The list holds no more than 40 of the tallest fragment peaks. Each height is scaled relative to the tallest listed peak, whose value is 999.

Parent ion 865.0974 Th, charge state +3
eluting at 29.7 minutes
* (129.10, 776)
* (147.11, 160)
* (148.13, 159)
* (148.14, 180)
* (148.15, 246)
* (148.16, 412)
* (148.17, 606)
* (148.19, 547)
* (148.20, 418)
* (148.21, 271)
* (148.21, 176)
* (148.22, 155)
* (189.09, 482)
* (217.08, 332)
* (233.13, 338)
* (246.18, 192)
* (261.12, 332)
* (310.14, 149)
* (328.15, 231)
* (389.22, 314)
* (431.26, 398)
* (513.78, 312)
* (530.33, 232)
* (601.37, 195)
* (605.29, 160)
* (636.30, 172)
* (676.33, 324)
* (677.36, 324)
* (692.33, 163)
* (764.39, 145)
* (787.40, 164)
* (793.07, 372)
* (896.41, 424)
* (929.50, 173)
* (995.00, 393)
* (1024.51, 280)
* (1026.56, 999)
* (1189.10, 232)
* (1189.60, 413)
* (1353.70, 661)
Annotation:
- y1-H2O, 129.10
- y1, 147.11
- a2, 189.09
- b2, 217.08
- int PY-CO, 233.13
- y2, 246.18
- int PY, 261.12
- int PTE-H2O, 310.14
- int PTE, 328.15
- int PYK, 389.22
- y4, 431.26
- y10++, 513.78
- y5, 530.33
- y6, 601.37
- b5, 605.29
- y13++, 677.36
- y22+++, 793.07
- y9, 929.50
- y19++, 995.00
- y10, 1026.56
- y22++, 1189.10
- y22++ 13C, 1189.60
- y13, 1353.70
Best match: SEPYKSESGFKPTEPAQEAVGQVK (very likely, 90%)
Modifications: none
Calculated mass: 2592.2708 Da
Precursor error: -0.2 ppm
Bond coverage: 10 of 23
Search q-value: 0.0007

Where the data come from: Digestion: trypsin. The spectra were recorded on Orbitrap Fusion.